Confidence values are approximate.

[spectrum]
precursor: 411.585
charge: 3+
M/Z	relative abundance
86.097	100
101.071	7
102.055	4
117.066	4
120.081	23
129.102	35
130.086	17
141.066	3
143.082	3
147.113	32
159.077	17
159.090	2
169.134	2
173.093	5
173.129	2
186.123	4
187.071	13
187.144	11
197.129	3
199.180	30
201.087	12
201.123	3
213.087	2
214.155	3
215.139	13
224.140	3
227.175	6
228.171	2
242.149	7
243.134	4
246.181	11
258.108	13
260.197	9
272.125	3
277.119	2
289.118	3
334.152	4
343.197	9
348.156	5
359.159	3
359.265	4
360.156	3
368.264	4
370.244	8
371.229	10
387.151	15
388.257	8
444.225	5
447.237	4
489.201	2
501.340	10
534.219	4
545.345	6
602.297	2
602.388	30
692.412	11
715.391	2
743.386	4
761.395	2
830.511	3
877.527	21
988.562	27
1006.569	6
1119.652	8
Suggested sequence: LLEGKFWLVK, 0.99
Modifications: none | Molecular formula: C62H97N13O13 | Bond coverage: 8 of 9 | Measured neutral mass: 1231.733 Da | Order not fixed by the main ion series: G4-K5
Fragment assignments:
86.10	immonium L/I
129.10	y1-H2O
147.11	y1
199.18	a2
988.56	y8-H2O
120.08	immonium F
877.53	y7
159.08	internal EG-CO
130.09	y1-NH3
187.07	internal EG
215.14	internal LE-CO
246.18	y2
692.41	y5
1119.65	y9
1006.57	y8
545.35	y4
227.18	b2
186.12	internal GK
243.13	internal LE
102.06	immonium E
359.27	y3
447.24	internal FWL
334.15	internal FW
159.09	immonium W
228.17	y2-H2O

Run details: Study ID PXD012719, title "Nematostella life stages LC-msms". Material from Nematostella vectensis was analysed. Cleavage enzyme: trypsin. Measured on Q Exactive. Fragment peaks have been charge-reduced to 1+ wherever their charge could be determined.